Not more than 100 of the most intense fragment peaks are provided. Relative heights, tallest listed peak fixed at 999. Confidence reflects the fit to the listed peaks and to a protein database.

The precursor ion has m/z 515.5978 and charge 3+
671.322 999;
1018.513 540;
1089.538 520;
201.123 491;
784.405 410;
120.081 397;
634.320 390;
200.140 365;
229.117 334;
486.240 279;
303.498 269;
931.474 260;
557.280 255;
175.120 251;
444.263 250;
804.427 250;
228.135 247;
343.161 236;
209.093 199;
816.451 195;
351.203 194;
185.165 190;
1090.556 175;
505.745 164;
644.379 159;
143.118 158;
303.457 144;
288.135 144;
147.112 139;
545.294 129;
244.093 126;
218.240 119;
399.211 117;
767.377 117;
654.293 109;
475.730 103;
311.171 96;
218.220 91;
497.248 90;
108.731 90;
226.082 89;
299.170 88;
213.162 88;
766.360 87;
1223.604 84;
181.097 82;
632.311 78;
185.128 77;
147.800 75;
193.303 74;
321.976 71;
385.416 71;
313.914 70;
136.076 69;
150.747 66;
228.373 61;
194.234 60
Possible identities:
- VENIASFINASSHR - 0.99
Molecular formula: C66H105N21O22 | Precursor error: -1.8 ppm | Matched intensity: 57% | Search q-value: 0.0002 | Protein: Golgi-specific brefeldin A-resistance guanine nucleotide exchange factor 1 (garz, A1Z8W8) | Residues: 607-620 | Neutral mass: 1543.772 Da
Explained peaks: {"Imm-F": 120.081, "y1+": 175.120, "int. IA": 185.128, "int. NI-CO": 200.140, "a2+": 201.123, "int. EN-H2O": 226.082, "int. NI": 228.135, "b2+": 229.117, "int. EN": 244.093, "int. NIA": 299.170, "b3+": 343.161, "y3+": 399.211, "y4+": 486.240, "y5+": 557.280, "y6-NH3+": 654.293, "y6+": 671.322, "y7-NH3+": 767.377, "y7+": 784.405, "y8+": 931.474, "y9+": 1018.513, "y10+": 1089.538}

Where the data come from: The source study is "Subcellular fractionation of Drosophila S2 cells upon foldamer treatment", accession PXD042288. In terms of species, the sample is from Drosophila melanogaster. Proteins were cut into peptides with trypsin. Run on Q Exactive HF, fragmented with HCD.